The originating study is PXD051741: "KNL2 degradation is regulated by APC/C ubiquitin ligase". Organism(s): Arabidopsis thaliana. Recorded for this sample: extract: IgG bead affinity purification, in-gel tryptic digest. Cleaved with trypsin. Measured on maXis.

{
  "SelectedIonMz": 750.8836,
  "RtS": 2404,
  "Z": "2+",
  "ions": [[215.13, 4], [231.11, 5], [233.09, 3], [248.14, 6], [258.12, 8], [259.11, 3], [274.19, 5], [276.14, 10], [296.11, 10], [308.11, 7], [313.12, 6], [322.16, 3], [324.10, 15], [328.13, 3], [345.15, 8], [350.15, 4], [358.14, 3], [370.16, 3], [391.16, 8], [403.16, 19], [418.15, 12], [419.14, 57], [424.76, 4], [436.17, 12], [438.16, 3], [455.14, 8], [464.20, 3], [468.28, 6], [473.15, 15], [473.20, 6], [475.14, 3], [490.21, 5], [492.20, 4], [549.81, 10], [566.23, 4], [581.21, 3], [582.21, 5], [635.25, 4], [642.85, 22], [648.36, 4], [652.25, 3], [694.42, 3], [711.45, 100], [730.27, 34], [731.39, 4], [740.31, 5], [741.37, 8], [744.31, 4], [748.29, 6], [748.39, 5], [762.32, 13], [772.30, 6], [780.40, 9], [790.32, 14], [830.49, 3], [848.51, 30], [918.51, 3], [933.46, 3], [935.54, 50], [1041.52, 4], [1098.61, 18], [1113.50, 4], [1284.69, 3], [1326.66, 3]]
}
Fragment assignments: 274.19 (y2) | 711.45 (y6) | 848.51 (y7) | 424.76 (y7^2) | 935.54 (y8) | 468.28 (y8^2) | 1098.61 (y9) | 549.81 (y9^2) | 1284.69 (y10) | 642.85 (y10^2) | 403.16 (b3) | 566.23 (b4) | 790.32 (b6) | 1326.66 (b11) | 694.42 (y6-17) | 918.51 (y8-17) | 635.25 (b5-18) | 772.30 (b6-18) | 492.20 (b8-18^2) | 762.32 (a6) | 322.16 (internal WY-28) | 350.15 (internal WY)
Proposed sequence: SEWYSHPNLLVR
ID confidence: secure, 99%
PTMs: none | Molecular formula: C69H101N19O19 | Precursor error: +0.4 ppm | Cleavages seen: 7 of 11 | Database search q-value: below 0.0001 | Residues the ladder does not order: S1-E2, P7-L10